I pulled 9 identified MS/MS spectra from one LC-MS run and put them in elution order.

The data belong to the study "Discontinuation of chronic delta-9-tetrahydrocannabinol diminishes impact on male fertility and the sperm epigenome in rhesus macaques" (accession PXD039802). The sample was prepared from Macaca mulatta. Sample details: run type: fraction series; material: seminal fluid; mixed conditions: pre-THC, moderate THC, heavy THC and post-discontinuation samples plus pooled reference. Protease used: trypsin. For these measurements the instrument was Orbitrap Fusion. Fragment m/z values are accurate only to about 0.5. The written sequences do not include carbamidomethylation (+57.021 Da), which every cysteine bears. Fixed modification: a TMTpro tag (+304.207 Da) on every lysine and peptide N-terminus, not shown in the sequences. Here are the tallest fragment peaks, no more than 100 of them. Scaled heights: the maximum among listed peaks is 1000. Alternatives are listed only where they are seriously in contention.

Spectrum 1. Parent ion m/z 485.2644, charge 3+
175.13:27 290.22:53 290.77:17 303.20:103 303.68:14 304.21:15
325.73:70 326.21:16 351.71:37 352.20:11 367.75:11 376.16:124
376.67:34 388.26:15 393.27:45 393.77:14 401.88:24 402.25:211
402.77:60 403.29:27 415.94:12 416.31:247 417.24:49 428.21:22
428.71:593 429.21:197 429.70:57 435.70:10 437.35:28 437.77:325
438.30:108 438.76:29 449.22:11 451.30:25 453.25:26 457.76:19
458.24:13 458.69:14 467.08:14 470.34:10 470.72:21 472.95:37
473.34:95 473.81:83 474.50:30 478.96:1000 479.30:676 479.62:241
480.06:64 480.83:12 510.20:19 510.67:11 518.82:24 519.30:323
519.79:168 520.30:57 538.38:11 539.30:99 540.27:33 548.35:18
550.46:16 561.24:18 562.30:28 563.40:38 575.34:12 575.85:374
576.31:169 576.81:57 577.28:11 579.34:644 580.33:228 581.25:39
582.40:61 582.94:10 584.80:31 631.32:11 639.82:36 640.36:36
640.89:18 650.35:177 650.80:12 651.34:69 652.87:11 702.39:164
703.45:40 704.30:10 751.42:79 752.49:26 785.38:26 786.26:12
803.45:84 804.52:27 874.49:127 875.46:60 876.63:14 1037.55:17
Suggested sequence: SFYTAYLQR isolated at M+1 [firm]
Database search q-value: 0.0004
Fragment assignments: 175.13 y1 | 290.22 y4^2+ | 303.20 y2 | 325.73 y5^2+ | 376.16 y6^2+ | 393.27 b4-H2O^2+ | 402.25 b4^2+ | 416.31 y3 | 417.24 y3 13C | 428.71 b5-H2O^2+ | 437.77 b5^2+ | 478.96 parent-H2O^3+ | 519.30 b6^2+ | 539.30 b2 | 540.27 b2 13C | 562.30 y4-NH3 | 575.85 b7^2+ | 579.34 y4 | 580.33 y4 13C | 639.82 b8^2+ | 650.35 y5 | 702.39 b3 | 703.45 b3 13C | 751.42 y6 | 752.49 y6 13C | 785.38 b4-H2O | 786.26 b4-H2O 13C | 803.45 b4 | 804.52 b4 13C | 874.49 b5 | 875.46 b5 13C

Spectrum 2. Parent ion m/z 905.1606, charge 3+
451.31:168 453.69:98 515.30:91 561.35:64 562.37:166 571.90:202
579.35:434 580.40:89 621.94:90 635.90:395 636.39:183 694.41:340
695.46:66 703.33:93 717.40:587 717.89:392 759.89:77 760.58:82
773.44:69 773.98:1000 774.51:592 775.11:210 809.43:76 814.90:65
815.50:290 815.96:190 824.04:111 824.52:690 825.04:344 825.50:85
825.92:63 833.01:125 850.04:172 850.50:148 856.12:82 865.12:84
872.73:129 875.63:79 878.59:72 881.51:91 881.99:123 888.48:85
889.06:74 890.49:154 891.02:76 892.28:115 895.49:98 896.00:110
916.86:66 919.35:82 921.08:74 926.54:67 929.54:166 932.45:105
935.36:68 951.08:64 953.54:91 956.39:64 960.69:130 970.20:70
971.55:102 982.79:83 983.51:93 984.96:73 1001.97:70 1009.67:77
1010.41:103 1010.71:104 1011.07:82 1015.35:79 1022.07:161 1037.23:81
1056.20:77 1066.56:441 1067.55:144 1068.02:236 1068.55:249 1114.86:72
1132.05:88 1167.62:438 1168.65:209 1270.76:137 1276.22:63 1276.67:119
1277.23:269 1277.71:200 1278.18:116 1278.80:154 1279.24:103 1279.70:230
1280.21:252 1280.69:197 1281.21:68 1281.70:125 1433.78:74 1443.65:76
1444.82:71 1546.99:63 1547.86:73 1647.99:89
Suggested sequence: KYEIQYLTCPN[+0.9840]DQK [good]
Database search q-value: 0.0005
Species: Macaca mulatta
Fragment assignments: 451.31 y1 | 515.30 b3^2+ | 561.35 y2-H2O | 562.37 y2-NH3 | 571.90 b4^2+ | 579.35 y2 | 580.40 y2 13C | 635.90 b5^2+ | 694.41 y3 | 695.46 y3 13C | 717.40 b6^2+ | 773.98 b7^2+ | 809.43 y4 | 815.50 b8-H2O^2+ | 824.52 b8^2+ | 888.48 y5-H2O | 895.49 b9-H2O^2+ | 1010.71 b11^2+ | 1066.56 y6 | 1067.55 y6 13C | 1068.55 b12^2+ | 1132.05 b13^2+ | 1167.62 y7 | 1168.65 y7 13C | 1270.76 b5 | 1433.78 b6 | 1443.65 y9 | 1444.82 y9 13C | 1546.99 b7 | 1547.86 b7 13C | 1647.99 b8

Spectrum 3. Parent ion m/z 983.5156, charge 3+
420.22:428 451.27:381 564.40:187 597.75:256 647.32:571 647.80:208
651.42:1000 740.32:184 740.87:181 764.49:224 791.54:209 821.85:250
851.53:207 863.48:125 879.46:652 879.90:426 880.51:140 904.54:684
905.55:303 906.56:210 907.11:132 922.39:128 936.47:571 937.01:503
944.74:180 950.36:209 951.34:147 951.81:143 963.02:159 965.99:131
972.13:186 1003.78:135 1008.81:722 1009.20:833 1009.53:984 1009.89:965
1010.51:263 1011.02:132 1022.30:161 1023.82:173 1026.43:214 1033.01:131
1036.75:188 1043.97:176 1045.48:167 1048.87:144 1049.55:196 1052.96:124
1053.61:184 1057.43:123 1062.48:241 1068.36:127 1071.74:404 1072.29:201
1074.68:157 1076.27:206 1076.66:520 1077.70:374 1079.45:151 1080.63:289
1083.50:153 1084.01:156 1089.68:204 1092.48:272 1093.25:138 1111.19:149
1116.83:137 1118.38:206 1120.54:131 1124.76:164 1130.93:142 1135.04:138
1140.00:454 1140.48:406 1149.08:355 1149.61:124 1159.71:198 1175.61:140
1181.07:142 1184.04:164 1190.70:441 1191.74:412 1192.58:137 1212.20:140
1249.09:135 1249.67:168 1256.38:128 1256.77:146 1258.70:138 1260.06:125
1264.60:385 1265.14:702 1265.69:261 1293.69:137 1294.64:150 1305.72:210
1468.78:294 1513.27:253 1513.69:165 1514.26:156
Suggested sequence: DPAGHFHQVWYDNPQSISLK isolated at M+1 [firm]
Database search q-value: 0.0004
Fragment assignments: 420.22 b1 | 451.27 y1 | 564.40 y2 | 597.75 b8^2+ | 647.32 b9^2+ | 651.42 y3 | 740.32 b10^2+ | 764.49 y4 | 821.85 b11^2+ | 851.53 y5 | 879.46 b12^2+ | 936.47 b13^2+ | 1009.89 y14^2+ | 1076.66 y7 | 1077.70 y7 13C | 1083.50 y15^2+ or b16-H2O^2+ | 1092.48 b16^2+ | 1140.00 b17-H2O^2+ | 1149.08 b17^2+ | 1181.07 y17^2+ | 1190.70 y8 | 1191.74 y8 13C | 1249.09 b19^2+ | 1265.14 y19^2+ | 1293.69 b9 | 1305.72 y9 | 1468.78 y10

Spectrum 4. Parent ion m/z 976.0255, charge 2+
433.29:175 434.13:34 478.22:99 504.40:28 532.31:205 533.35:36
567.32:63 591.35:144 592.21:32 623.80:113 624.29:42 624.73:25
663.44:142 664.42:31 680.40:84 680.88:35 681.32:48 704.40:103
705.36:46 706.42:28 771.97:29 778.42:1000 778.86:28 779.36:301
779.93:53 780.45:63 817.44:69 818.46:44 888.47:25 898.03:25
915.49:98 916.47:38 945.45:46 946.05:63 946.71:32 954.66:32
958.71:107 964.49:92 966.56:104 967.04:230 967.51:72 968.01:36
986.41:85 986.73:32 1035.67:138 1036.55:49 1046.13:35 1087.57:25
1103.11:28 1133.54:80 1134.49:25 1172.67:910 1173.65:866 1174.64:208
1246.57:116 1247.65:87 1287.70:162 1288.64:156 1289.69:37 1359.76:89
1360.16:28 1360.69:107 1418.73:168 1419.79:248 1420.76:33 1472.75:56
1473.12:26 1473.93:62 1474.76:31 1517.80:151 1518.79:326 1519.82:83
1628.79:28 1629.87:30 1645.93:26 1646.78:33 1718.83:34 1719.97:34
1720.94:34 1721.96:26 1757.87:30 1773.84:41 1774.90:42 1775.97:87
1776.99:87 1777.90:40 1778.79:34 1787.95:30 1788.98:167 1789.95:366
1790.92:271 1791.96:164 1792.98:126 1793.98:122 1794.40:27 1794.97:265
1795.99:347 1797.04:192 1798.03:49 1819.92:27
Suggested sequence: QVMDHAFLLLSSER isolated at M+1 [firm]
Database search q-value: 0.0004
Fragment assignments: 433.29 b1 | 434.13 b1 13C | 478.22 y4 | 504.40 a2 | 532.31 b2 | 533.35 b2 13C | 591.35 y5 | 592.21 y5 13C | 623.80 b8^2+ | 663.44 b3 | 664.42 b3 13C | 680.40 b9^2+ | 704.40 y6 | 705.36 y6 13C | 778.42 b4 | 817.44 y7 | 818.46 y7 13C | 915.49 b5 | 916.47 b5 13C | 964.49 y8 | 966.56 parent-H2O^2+ | 986.41 b6 | 1035.67 y9 | 1036.55 y9 13C | 1133.54 b7 | 1134.49 b7 13C | 1172.67 y10 | 1246.57 b8 | 1247.65 b8 13C | 1287.70 y11 | 1288.64 y11 13C | 1359.76 b9 | 1418.73 y12 | 1472.75 b10 | 1517.80 y13 | 1646.78 b12 | 1757.87 b13-H2O | 1775.97 b13 | 1776.99 b13 13C

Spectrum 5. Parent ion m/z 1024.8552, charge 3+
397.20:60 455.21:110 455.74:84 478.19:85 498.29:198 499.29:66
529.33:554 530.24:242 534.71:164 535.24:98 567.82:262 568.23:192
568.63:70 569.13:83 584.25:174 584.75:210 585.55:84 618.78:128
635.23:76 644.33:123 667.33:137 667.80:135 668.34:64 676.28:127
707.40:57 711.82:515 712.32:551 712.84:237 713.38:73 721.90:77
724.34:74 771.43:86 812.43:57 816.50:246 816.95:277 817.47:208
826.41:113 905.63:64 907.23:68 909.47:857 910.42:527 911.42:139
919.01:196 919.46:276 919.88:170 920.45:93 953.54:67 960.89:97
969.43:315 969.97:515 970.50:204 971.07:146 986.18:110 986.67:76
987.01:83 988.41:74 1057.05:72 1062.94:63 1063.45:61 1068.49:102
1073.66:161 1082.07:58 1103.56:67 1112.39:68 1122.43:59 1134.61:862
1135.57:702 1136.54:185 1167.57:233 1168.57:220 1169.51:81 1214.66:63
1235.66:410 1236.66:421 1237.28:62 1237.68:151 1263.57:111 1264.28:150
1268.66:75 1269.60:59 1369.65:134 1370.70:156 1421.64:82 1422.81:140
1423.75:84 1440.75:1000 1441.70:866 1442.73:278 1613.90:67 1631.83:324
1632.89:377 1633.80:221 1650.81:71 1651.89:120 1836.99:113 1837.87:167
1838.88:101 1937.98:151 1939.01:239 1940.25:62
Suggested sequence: DFCNNLVTTAPLWTPQPPADPGSLR isolated at M+1 [good]
Fragment assignments: 455.21 y9^2+ | 478.19 b5^2+ | 529.33 y5 | 530.24 y5 13C | 567.82 y11^2+ | 618.78 y12^2+ | 644.33 y6 | 711.82 y13^2+ | 812.43 y8 | 816.50 y15^2+ | 826.41 b12^2+ | 909.47 y9 | 910.42 y9 13C | 919.46 b13^2+ | 969.97 b14^2+ | 1068.49 b6 | 1082.07 b16^2+ | 1134.61 y11 | 1135.57 y11 13C | 1167.57 b7 | 1214.66 b19^2+ | 1235.66 y12 | 1268.66 b8 | 1269.60 b8 13C | 1369.65 b9 | 1421.64 y13 | 1422.81 b10-H2O | 1440.75 b10 | 1441.70 b10 13C | 1613.90 y15-H2O | 1631.83 y15 | 1632.89 b12-H2O | 1633.80 b12-H2O 13C | 1650.81 b12 | 1836.99 b13 | 1937.98 b14

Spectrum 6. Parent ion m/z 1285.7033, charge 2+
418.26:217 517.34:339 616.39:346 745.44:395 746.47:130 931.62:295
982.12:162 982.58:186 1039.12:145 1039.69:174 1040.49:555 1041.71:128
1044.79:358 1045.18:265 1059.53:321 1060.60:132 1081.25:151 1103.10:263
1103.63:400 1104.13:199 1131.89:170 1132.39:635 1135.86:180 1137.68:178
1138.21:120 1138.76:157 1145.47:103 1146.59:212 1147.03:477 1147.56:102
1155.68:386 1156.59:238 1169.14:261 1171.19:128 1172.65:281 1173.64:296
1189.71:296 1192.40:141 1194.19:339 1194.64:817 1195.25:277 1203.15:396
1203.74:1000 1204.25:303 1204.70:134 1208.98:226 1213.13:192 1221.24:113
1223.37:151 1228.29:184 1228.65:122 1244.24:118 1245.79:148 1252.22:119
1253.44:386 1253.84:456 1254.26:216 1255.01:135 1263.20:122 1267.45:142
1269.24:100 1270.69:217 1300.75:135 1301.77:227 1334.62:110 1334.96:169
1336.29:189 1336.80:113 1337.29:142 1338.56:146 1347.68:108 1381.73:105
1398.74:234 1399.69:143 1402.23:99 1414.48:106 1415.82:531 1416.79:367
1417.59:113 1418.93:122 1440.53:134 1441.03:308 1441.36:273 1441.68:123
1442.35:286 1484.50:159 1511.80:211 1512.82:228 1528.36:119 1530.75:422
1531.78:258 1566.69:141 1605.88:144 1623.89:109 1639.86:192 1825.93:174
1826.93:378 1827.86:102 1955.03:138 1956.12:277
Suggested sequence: LVVEWQLQDDKNQSLF [firm]
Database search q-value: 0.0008
Fragment assignments: 418.26 b1 | 517.34 b2 | 616.39 b3 | 745.44 b4 | 746.47 b4 13C | 931.62 b5 | 1040.49 y6 | 1059.53 b6 | 1060.60 b6 13C | 1137.68 y7-H2O or b14-H2O^2+ | 1155.68 y7 | 1156.59 y7 13C | 1172.65 b7 | 1203.15 b15^2+ | 1270.69 y8 | 1300.75 b8 | 1381.73 y9-NH3 | 1398.74 y9 or b9-NH3 | 1415.82 b9 | 1416.79 b9 13C | 1511.80 y10 | 1512.82 b10-H2O | 1530.75 b10 | 1531.78 b10 13C | 1639.86 y11 | 1825.93 y12 | 1955.03 y13

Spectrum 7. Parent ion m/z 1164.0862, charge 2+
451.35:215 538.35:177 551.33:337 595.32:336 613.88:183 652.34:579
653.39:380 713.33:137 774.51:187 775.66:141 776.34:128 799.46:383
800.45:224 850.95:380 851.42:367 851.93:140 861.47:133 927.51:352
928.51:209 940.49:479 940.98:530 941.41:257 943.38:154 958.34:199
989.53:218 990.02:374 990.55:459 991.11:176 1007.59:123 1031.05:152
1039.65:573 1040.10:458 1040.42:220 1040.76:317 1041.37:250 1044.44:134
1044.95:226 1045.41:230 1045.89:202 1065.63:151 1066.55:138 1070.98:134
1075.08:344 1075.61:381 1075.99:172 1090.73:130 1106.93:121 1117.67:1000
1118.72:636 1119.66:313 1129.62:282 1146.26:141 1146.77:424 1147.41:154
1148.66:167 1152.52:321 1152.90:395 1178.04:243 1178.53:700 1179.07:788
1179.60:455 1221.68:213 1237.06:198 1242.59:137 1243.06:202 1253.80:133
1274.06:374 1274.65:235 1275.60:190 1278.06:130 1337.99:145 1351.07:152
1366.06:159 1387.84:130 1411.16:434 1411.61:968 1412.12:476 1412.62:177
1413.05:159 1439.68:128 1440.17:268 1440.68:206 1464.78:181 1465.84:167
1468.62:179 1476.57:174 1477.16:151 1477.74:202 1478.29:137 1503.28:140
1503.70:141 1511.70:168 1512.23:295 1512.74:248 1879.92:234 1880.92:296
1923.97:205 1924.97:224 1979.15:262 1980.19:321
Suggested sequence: VFPLNLCSTQSDNVVVAC [good]
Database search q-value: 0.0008
Fragment assignments: 551.33 b2 | 776.34 y7 | 1148.66 b7 | 1464.78 b10 | 1465.84 b10 13C | 1879.92 b14 | 1880.92 b14 13C | 1923.97 y17 | 1924.97 y17 13C | 1979.15 b15 | 1980.19 b15 13C

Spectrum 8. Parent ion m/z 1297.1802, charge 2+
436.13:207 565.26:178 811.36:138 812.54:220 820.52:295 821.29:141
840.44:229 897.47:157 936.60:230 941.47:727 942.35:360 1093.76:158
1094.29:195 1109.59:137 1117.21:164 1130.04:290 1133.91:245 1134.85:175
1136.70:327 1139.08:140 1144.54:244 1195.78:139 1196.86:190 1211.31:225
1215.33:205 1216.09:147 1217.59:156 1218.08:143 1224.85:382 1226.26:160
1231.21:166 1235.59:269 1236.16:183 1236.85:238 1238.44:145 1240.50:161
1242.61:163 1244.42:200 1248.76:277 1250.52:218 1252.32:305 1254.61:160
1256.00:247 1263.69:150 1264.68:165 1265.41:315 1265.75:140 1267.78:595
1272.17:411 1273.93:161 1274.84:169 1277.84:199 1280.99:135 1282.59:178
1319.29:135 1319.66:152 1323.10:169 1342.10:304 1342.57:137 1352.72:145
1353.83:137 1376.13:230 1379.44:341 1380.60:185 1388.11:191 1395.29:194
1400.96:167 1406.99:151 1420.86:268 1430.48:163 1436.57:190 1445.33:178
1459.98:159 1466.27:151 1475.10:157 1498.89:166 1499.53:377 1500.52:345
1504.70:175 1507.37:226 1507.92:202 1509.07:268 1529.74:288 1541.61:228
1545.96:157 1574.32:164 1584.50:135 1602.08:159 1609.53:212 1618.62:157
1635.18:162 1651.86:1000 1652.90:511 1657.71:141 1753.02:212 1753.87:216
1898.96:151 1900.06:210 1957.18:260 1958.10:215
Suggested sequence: MLSGFTPAMSSIEELENK isolated at M+1 [firm]
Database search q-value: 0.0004
Species: Macaca mulatta
Fragment assignments: 436.13 b1 | 565.26 y2 | 812.54 a5 | 840.44 b5 | 936.60 y5 | 941.47 b6 | 942.35 b6 13C | 1109.59 b8 | 1240.50 b9 | 1265.41 y8 | 1352.72 y9 | 1353.83 y9 13C | 1651.86 y12 | 1652.90 y12 13C | 1753.02 y13 | 1753.87 y13 13C | 1898.96 b15 | 1900.06 y14 | 1957.18 y15 | 1958.10 y15 13C

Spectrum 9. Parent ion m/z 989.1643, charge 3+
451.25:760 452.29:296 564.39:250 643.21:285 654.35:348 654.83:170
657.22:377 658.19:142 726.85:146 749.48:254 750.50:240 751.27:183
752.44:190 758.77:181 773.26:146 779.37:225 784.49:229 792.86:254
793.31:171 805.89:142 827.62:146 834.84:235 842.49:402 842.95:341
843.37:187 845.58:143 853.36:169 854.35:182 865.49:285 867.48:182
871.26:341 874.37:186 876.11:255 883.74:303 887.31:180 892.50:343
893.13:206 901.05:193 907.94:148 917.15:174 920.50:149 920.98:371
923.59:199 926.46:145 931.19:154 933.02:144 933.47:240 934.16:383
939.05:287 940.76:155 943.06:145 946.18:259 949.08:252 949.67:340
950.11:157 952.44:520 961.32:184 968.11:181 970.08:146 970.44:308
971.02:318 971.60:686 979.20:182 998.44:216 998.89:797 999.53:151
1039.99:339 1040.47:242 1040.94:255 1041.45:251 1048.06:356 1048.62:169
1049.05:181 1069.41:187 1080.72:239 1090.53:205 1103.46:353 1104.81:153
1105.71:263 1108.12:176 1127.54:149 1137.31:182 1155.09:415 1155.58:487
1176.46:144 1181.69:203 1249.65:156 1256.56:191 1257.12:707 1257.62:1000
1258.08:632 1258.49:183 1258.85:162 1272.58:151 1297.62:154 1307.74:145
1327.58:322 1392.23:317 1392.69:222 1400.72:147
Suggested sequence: DGFQLSLGNALFTDLVVDVQDTFM[+15.9949] [good]
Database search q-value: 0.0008
Fragment assignments: 657.22 y5 | 658.19 y5 13C | 752.44 b4 | 784.49 b12^2+ | 834.84 b13^2+ | 865.49 b5 | 871.26 y7 | 892.50 b14^2+ | 949.08 b15^2+ | 952.44 b6 | 970.44 y8 | 998.89 b16^2+ | 1048.06 b17^2+ | 1069.41 y9 | 1105.71 b18^2+ | 1155.58 b19^2+ | 1297.62 y11 | 1307.74 b10 | 1327.58 b22^2+ | 1400.72 b23^2+